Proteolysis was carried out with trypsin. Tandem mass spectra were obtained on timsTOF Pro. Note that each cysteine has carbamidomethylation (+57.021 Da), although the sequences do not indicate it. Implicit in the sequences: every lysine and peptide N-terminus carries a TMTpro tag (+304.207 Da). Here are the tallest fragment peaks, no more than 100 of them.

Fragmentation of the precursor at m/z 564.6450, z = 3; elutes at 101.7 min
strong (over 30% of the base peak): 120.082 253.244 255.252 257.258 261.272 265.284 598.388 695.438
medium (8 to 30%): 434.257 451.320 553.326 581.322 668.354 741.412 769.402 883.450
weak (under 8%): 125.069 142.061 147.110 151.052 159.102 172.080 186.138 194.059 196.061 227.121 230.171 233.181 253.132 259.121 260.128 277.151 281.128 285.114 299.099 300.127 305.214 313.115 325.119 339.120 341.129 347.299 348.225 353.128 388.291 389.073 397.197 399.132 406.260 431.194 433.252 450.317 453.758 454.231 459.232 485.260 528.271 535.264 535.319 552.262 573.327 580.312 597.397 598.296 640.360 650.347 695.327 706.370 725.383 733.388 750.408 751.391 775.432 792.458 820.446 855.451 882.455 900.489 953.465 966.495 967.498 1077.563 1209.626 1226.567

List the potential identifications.
EFSTNNPFK, probability 0.99

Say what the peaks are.
F immonium = 120.082 | y3+ = 695.438 | y2+ = 598.388 | b1+ = 434.257 | b2+ = 581.322 | y1+ = 451.320 | b3+ = 668.354 | b4+ = 769.402 | b5+ = 883.450 | a2+ = 553.326 | a4+ = 741.412 | b4-H2O+ = 751.391 | a3+ = 640.360 | a1+ = 406.260 | b3-H2O+ = 650.347 | intact tag = 305.214 | a5+ = 855.451 | y3++ = 348.225 | y5-NH3++ = 453.758 | y4-NH3+ = 792.458

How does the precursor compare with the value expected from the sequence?
Theoretical m/z 564.6465; mass error -2.6 ppm.

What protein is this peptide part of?
Chromodomain-helicase-DNA-binding protein 4 (Chd4, A0A9J7GE95), residues 211 to 219 (not unique: other genes encoding it, 1).

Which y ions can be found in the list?
y1, y2 and y3.